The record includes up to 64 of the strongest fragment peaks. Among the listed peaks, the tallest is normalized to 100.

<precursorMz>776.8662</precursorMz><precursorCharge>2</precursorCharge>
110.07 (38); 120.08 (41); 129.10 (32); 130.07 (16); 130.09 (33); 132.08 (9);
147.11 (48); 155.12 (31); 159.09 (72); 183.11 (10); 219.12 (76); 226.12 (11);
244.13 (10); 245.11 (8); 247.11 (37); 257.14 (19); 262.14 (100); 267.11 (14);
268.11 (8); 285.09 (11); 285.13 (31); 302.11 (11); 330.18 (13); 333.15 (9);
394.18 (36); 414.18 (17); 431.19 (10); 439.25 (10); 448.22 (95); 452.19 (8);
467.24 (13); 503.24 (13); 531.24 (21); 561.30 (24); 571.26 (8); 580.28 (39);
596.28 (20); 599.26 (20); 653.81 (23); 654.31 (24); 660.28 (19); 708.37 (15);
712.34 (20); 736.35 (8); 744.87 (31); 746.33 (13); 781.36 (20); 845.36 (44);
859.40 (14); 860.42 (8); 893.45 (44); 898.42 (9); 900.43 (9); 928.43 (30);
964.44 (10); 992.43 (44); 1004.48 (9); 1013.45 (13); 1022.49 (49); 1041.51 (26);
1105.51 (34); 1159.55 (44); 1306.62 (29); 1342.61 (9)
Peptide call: M[Oxidation]VFHEGQFLWDK, very strong
Modifications: oxidation on M1
Formula: C73H101N17O19S
Theoretical neutral mass: 1551.7180 Da
Error: -0.1 ppm
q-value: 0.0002
Protein: Larval serum protein 1 alpha chain (Lsp1alpha, P11995)
Residues whose order the peaks leave open: M1-V2, G6-Q7
Peak identities: [(262.14, "y2"), (448.22, "y3"), (219.12, "a2"), (159.09, "immonium W"), (1022.49, "y8"), (147.11, "y1"), (1159.55, "y9"), (992.43, "b8"), (845.36, "b7"), (893.45, "y7"), (120.08, "immonium F"), (580.28, "y9(2+)"), (110.07, "immonium H"), (247.11, "b2"), (394.18, "b3"), (1105.51, "b9"), (130.09, "y1-NH3"), (129.10, "y1-H2O"), (744.87, "p-CH4SO(2+)"), (285.13, "internal FH"), (928.43, "b8-CH4SO"), (1306.62, "y10"), (1041.51, "b9-CH4SO"), (654.31, "y10(2+) 13C"), (561.30, "y4"), (653.81, "y10(2+)"), (531.24, "b4"), (596.28, "b5-CH4SO"), (781.36, "b7-CH4SO"), (257.14, "internal FH-CO"), (660.28, "b5"), (414.18, "b7-H2O(2+)"), (708.37, "y5"), (267.11, "internal HE"), (467.24, "b4-CH4SO"), (503.24, "a4"), (330.18, "b3-CH4SO"), (302.11, "internal WD"), (964.44, "a8"), (431.19, "y3-NH3"), (183.11, "b2-CH4SO"), (244.13, "y2-H2O"), (333.15, "internal GQF"), (1342.61, "b11-CH4SO"), (1004.48, "y8-H2O"), (452.19, "internal HEGQ"), (245.11, "y2-NH3")]

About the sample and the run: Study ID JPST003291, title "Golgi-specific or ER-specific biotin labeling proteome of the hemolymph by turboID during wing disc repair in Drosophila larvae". The sample is from Drosophila melanogaster. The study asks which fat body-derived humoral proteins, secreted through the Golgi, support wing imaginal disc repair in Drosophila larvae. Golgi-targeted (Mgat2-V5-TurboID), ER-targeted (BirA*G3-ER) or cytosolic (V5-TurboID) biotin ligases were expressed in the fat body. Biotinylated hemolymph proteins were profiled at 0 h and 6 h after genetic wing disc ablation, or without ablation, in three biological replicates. Sample details: material: larval hemolymph; genotype: fat body Mgat2-V5-TurboID (Golgi-targeted); treatment: wing disc ablation. Proteins were subjected to digestion with trypsin. How were the spectra acquired? On Q Exactive, using HCD.